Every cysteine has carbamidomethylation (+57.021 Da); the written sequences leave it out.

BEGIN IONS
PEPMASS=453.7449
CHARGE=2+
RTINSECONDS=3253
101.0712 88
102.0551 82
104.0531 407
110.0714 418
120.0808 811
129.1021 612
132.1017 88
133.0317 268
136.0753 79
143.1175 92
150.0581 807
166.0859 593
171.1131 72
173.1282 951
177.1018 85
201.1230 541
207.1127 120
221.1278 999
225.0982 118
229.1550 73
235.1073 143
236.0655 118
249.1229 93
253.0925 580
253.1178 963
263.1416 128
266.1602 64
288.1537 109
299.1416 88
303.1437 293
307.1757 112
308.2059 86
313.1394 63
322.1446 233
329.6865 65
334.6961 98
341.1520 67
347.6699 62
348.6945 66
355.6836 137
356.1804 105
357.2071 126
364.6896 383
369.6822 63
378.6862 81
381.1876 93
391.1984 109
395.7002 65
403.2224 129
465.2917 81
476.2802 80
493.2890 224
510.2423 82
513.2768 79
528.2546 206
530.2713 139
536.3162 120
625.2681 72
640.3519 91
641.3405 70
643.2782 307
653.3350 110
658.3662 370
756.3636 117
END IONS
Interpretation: TFKNLHF, probability 0.99
Formula: C44H63N11O10
Monoisotopic mass: 905.4759 Da
Error: -0.8 ppm
Share of listed intensity explained: 30%
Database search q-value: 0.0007
Taxon: Homo sapiens
Observed mass: 905.475 Da
Order not shown by the fragments: N4-L5
Assigned peaks:
110.0714 → immonium H
120.0808 → immonium F
166.0859 → y1
221.1278 → a2
249.1229 → b2
303.1437 → y2
329.6865 → y5 2+
403.2224 → y6 2+
493.2890 → int(KNLH)
530.2713 → y4
641.3405 → y5-NH3
658.3662 → y5

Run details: In terms of species, the sample is from Homo sapiens. Recorded for this sample: material: prefrontal cortex, sarkosyl-insoluble filament extract; clinical group: FTLD-TDP type C; extract: sarkosyl-insoluble, chymotrypsin digest; fraction: 1. Protein digestion was performed with chymotrypsin. The spectra come from Q Exactive Plus, and fragmentation was by HCD.